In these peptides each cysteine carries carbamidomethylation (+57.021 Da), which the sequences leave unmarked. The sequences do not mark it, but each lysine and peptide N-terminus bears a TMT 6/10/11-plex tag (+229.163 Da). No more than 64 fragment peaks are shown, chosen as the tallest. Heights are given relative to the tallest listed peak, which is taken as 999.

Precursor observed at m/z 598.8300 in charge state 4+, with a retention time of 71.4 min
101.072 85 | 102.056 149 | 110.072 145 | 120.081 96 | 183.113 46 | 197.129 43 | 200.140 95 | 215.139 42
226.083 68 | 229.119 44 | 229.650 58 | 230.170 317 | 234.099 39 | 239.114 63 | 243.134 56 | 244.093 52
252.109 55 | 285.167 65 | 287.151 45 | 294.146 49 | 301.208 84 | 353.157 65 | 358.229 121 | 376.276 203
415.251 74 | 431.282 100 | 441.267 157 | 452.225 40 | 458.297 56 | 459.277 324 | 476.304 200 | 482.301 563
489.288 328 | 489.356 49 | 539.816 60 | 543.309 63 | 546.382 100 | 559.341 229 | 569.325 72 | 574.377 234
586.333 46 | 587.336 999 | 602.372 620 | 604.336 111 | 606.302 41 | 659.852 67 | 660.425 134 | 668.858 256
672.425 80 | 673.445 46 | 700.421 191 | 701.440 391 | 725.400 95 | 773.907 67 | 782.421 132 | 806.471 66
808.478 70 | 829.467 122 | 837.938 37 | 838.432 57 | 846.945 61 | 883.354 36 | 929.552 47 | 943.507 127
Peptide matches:
- AGTQIENIEEDFRNGLK | 99%
Modifications: only the fixed ones
Formula: C98[13C]8H172N26[15N]2O34
Explained intensity: 63%
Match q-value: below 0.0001
Neutral mass: 2391.291 Da
Residues whose order the peaks leave open: F12-R13
Ion assignments:
| m/z | ion |
|---|---|
| 376.28 | y1 |
| 489.36 | y2 |
| 546.38 | y3 |
| 660.43 | y4 |
| 482.30 | y6^2+ |
| 539.82 | y7^2+ |
| 604.34 | y8^2+ |
| 668.86 | y9^2+ |
| 725.40 | y10^2+ |
| 782.42 | y11^2+ |
| 846.95 | y12^2+ |
| 301.21 | b1 |
| 358.23 | b2 |
| 459.28 | b3 |
| 587.34 | b4 |
| 700.42 | b5 |
| 829.47 | b6 |
| 943.51 | b7 |
| 659.85 | y9-H2O^2+ |
| 773.91 | y11-NH3^2+ |
| 837.94 | y12-H2O^2+ |
| 838.43 | y12-NH3^2+ |
| 441.27 | b3-H2O |
| 569.33 | b4-H2O |
| 431.28 | a3 |
| 559.34 | a4 |
| 672.43 | a5 |
| 215.14 | int. IE-CO |
| 226.08 | int. EN-H2O |
| 243.13 | int. IE |
| 244.09 | int. EN |
| 101.07 | imm Q |
| 102.06 | imm E |
| 120.08 | imm F |
| 230.17 | intact tag |

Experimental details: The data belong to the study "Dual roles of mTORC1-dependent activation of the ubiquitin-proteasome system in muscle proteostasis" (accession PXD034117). organism=Mus musculus. Conditions of this sample: material: skeletal muscle. The digest was prepared with trypsin. For these measurements the instrument was Q Exactive HF.